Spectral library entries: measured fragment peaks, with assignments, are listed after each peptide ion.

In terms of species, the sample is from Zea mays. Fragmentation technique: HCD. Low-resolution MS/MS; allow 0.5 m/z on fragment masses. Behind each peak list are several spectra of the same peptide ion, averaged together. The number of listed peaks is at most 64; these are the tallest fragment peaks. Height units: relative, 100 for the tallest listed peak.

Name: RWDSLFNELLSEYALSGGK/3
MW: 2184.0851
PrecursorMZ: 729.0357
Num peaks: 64
129.59 8
136.13 11 imm(Y)
147.21 5 y1
199.30 5
204.19 7 y2
217.19 7
226.18 9
244.20 14 y3-NH3
261.25 19 y3
262.21 11
348.27 46 y4
349.26 6
380.23 8
391.29 5
451.38 9
458.34 11 b3
459.38 5
460.48 6 b7 2+
461.37 23 y5
462.35 5 y5 isotope
502.44 4
516.43 6
524.85 25 b8 2+
525.56 13
532.48 22 y6
533.47 5 y6 isotope
545.40 9 b4
546.40 6
564.32 5
581.58 5 b9 2+
630.46 8 a5
640.38 4 b5-H2O
658.47 42 b5
659.45 14 b5 isotope
695.47 36 y7
696.49 11 y7 isotope
777.55 9 a6
805.58 42 b6
806.54 21
807.55 5
824.54 20 y8
825.52 8 y8 isotope
893.55 5 y9-H2O
911.56 82 y9
912.53 28 y9 isotope
913.54 5
919.58 36 b7 or b15 2+
920.57 16
1006.62 5
1020.60 19
1021.59 8
1024.61 41 y10
1025.60 19 y10 isotope
1031.54 6 b8-NH3
1048.59 100 b8
1049.54 46 b8 isotope
1050.56 11
1133.67 10 a9
1134.62 5
1137.72 8 y11
1161.62 41 b9
1162.64 20 b9 isotope
1163.69 5
1274.72 6 b10
Certainty: 0.99